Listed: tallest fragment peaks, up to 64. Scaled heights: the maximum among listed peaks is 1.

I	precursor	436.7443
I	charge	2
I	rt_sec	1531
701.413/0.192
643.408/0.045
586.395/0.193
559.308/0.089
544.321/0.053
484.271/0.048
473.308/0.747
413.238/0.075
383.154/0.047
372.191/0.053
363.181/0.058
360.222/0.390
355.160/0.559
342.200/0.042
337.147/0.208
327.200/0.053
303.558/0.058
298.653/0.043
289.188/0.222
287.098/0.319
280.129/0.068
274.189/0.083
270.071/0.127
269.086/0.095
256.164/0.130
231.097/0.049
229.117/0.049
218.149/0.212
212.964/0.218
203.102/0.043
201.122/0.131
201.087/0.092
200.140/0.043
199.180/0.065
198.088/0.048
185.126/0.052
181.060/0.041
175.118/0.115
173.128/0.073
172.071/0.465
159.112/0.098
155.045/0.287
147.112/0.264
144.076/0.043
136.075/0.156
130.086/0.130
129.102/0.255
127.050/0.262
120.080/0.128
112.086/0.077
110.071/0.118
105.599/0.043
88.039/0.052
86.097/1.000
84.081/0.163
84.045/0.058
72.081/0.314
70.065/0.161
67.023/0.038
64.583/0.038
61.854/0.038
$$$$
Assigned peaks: 147.112 (y1); 218.149 (y2); 289.188 (y3); 360.222 (y4); 473.308 (y5); 586.395 (y6); 701.413 (y7); 172.071 (b2); 287.098 (b3); 129.102 (y1-H2O); 130.086 (y1-NH3); 200.140 (y2-H2O); 201.122 (y2-NH3); 155.045 (b2-NH3); 269.086 (b3-H2O); 270.071 (b3-NH3); 383.154 (b4-NH3); 144.076 (a2); 185.126 (internal IA); 229.117 (internal DI); 256.164 (internal IAA); 327.200 (internal IAAA); 342.200 (internal DII); 413.238 (internal DIIA); 84.081 (imm(K-NH3)); 86.097 (imm(L/I)); 88.039 (imm(D))
Possible identities:
#1 GNDIIAAAK, 0.99
Modifications: none | Chemical formula: C37H65N11O13 | Calculated mass: 871.4763 Da | Mass error: -2.6 ppm | Share of listed intensity explained: 61% | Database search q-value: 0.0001 | Protein: Vinculin (VCL, A0ABI0NNT6) | Location: 1031-1039 | Taxon: Bos taurus | Measured neutral mass: 871.474 Da

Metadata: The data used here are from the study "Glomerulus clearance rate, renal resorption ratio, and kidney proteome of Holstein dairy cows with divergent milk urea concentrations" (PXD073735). The sample was obtained from Bos taurus. Conditions of this sample: strain: German Holstein; material: kidney cortex and medulla; medium: total mixed ration, 15% crude protein. Protein digestion was performed with trypsin. The instrument in this experiment was Q Exactive HF.